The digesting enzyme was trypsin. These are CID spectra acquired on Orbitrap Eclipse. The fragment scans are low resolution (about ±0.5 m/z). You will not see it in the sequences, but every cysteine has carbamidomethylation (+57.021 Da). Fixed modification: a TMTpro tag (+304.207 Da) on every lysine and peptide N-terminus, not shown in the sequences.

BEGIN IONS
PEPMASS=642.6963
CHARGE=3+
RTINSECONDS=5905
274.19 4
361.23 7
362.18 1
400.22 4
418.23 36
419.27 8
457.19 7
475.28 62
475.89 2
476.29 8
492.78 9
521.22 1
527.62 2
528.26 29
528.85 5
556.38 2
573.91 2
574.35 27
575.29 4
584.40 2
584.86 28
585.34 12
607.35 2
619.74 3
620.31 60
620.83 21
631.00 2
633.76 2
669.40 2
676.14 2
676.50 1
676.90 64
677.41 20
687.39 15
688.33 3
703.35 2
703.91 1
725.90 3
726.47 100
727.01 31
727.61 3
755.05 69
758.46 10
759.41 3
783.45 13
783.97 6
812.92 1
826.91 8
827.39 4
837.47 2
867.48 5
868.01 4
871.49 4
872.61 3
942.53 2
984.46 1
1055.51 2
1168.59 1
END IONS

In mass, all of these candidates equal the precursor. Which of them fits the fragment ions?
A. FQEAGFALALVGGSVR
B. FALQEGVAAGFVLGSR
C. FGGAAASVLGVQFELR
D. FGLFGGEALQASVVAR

Final answer: A, FQEAGFALALVGGSVR.

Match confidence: 99%
Assignments:
| m/z | ion |
|---|---|
| 274.19 | y2 |
| 361.23 | y3 |
| 362.18 | y3 13C |
| 400.22 | y4-H2O |
| 418.23 | y4 |
| 419.27 | y4 13C |
| 457.19 | y5-H2O |
| 475.28 | y5 |
| 492.78 | b6 2+ |
| 528.26 | b7 2+ |
| 574.35 | y6 |
| 575.29 | y6 13C |
| 584.86 | b8 2+ |
| 620.31 | b9 2+ |
| 676.90 | b10 2+ |
| 687.39 | y7 |
| 688.33 | y7 13C |
| 726.47 | b11 2+ |
| 755.05 | b12 2+ |
| 758.46 | y8 |
| 759.41 | y8 13C |
| 783.45 | b13 2+ |
| 826.91 | b14 2+ |
| 837.47 | b5 |
| 867.48 | b15-H2O 2+ |
| 871.49 | y9 |
| 872.61 | y9 13C |
| 942.53 | y10 |
| 1055.51 | b7 |
| 1168.59 | b8 |